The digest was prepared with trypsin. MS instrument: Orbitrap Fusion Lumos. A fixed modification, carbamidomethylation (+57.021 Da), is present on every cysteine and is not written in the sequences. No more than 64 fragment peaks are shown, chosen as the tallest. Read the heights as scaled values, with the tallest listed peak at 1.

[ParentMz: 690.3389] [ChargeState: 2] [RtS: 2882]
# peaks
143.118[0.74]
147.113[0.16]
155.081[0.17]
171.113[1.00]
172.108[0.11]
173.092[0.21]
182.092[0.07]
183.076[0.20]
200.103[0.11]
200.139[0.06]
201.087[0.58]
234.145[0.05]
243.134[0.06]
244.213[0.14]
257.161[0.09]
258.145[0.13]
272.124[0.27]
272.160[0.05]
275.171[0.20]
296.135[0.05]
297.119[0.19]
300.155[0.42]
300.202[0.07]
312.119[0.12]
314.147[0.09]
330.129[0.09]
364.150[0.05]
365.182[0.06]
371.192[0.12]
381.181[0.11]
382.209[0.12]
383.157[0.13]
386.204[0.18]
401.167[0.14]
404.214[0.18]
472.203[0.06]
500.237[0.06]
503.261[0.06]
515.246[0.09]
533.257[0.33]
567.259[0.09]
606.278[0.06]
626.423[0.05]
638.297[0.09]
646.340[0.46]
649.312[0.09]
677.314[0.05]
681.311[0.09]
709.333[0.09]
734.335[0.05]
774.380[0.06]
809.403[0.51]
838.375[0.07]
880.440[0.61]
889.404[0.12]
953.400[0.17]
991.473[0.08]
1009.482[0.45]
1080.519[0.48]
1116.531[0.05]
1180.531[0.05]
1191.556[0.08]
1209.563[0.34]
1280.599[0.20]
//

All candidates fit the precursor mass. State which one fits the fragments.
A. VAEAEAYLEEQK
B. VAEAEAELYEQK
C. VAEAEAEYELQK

Which one? A, VAEAEAYLEEQK. Matches among the b and y ions: 16 for A, 13 for B and 12 for C.

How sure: 0.99
Peak identities: 143.118 = a2, 147.113 = y1, 171.113 = b2, 173.092 = internal AE-CO, 183.076 = internal AE-H2O, 201.087 = internal AE, 243.134 = internal LE, 257.161 = y2-H2O, 258.145 = y2-NH3, 272.124 = internal AEA, 272.160 = a3, 275.171 = y2, 300.155 = b3, 312.119 = internal EAE-H2O, 330.129 = internal EAE, 364.150 = internal EAY, 371.192 = b4, 386.204 = y3-H2O, 401.167 = internal AEAE, 404.214 = y3, 500.237 = b5, 515.246 = y4-H2O, 533.257 = y4, 646.340 = y5, 734.335 = b7, 809.403 = y6, 880.440 = y7, 991.473 = y8-H2O, 1009.482 = y8, 1080.519 = y9, 1191.556 = y10-H2O, 1209.563 = y10, 1280.599 = y11
Likely interfering peptide: QANIDEAAWM[Oxidation]SK (2+, m/z 690.32): 200.103 = b2, 234.145 = y2, 314.147 = b3, 381.181 = y3, 567.259 = y4, 638.297 = y5, 709.333 = y6, 838.375 = y7, 953.400 = y8, 1180.531 = y10